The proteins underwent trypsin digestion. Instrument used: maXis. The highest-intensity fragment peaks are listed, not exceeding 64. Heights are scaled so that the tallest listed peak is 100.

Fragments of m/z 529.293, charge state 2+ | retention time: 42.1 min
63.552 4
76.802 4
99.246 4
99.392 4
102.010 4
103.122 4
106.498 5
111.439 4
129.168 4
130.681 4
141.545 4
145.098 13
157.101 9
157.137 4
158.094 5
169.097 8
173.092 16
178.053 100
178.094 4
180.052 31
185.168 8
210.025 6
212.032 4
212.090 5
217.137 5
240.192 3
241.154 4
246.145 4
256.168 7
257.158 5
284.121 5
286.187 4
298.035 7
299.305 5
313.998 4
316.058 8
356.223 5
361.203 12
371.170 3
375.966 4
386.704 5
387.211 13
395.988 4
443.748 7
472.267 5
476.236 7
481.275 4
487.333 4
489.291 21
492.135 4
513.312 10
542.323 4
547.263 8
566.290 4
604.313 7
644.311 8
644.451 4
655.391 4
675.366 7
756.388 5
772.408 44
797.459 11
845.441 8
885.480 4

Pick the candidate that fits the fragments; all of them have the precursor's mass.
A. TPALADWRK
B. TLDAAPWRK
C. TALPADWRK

Result: C, TALPADWRK. Per candidate, the matched b and y ions number 3 for A, 1 for B and 7 for C.

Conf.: high
Ion assignments: a_2+ at 145.098 | b_2+ at 173.092 | internal PAD at 284.121 | y_2-NH3+ at 286.187 | y_6++ at 386.704 | y_3-NH3+ at 472.267 | y_3+ at 489.291 | y_4+ at 604.313 | y_5+ at 675.366 | y_6+ at 772.408 | y_7+ at 885.480